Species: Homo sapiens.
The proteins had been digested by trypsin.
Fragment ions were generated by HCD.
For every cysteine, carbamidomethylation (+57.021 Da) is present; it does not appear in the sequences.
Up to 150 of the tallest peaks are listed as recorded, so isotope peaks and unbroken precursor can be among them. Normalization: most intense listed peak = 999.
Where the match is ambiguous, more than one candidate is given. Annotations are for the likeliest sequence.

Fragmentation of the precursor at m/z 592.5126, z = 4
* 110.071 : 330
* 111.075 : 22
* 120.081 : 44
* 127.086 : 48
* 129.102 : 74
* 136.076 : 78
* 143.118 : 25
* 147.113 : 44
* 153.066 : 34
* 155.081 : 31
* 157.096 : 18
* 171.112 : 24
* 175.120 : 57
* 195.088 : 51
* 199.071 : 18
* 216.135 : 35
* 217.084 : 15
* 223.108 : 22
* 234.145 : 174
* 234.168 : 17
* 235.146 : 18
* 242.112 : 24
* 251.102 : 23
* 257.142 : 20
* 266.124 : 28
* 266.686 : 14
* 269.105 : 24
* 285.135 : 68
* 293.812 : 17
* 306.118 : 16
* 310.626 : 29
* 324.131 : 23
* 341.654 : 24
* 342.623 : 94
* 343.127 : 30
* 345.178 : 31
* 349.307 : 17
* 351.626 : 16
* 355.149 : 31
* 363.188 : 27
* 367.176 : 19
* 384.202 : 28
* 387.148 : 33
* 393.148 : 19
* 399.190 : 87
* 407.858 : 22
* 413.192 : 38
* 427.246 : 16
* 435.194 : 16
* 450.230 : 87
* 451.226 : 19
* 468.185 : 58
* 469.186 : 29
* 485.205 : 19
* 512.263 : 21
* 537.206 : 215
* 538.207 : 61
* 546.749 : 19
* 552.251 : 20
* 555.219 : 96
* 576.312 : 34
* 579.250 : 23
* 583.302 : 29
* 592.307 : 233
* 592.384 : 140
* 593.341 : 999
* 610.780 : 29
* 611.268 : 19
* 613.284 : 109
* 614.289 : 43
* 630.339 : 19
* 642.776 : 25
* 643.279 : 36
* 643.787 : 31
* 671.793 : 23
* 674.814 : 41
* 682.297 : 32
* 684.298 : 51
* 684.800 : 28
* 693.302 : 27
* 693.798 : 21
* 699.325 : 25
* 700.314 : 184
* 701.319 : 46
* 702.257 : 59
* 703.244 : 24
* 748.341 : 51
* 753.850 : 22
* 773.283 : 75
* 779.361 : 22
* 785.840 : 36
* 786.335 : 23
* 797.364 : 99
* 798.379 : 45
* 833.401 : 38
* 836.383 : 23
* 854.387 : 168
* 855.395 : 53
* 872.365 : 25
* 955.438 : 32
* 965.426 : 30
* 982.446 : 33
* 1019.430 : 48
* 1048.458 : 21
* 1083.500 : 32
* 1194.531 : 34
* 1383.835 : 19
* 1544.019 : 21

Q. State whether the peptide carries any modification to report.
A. Yes, it is modified: oxidation on M7.

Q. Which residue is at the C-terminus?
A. Lysine (K).

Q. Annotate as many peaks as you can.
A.
147.113  y1+ +K
234.145  y2+ +S
363.188  y3+ +E
613.284  y5+ +YS
700.314  y6+ +S
797.364  y7+ +P
399.190  y7++
854.387  y8+ +G
982.446  y9+ +Q
1083.500  y10+ +T
674.814  y12++ +HQ
748.341  y13++ +F
833.401  y15++ +AV
195.088  b2+ +HG
324.131  b3+ +E
468.185  b5+ +SG
555.219  b6+ +S
702.257  b7+ +M(ox)
351.626  b7++
773.283  b8+ +A
387.148  b8++
872.365  b9+ +V
1019.430  b10+ +F
642.776  b12++ +HQ
693.302  b13++ +T
785.840  b15++ +QG
129.102  y1-H2O+
216.135  y2-H2O+
345.178  y3-H2O+
682.297  y6-H2O+
341.654  y6-H2O++
779.361  y7-H2O+
836.383  y8-H2O+
965.426  y9-NH3+
1194.531  y11-NH3+
306.118  b3-H2O+
393.148  b4-H2O+
537.206  b6-H2O+
269.105  b6-H2O++
342.623  b7-H2O++
684.298  b13-H2O++
127.086  internal GP-CO
143.118  internal AV-CO
155.081  internal GP
171.112  internal AV
199.071  internal ES-H2O
217.084  internal ES
223.108  internal SY-CO
242.112  internal GPS
251.102  internal SY
257.142  internal FH-CO
266.124  internal HQ
285.135  internal FH
384.202  internal VFH
413.192  internal FHQ
512.263  internal VFHQ
110.071  immonium H
120.081  immonium F
136.076  immonium Y
111.075  immonium H iso1
235.146  y2+ iso1
343.127  b7-H2O++ iso1
469.186  b5+ iso1
538.207  b6-H2O+ iso1
614.289  y5+ iso1
643.279  b12++ iso1
684.800  b13-H2O++ iso1
693.798  b13++ iso1
701.319  y6+ iso1
786.335  b15++ iso1
855.395  y8+ iso1

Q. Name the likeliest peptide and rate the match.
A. HGESGSM(ox)AVFHQTQGPSYSESK
Estimated probability: 99%

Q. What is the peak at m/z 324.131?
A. m/z: 324.131 | Ion: b3+ | Description: the first 3 residues (HGE), charge 1+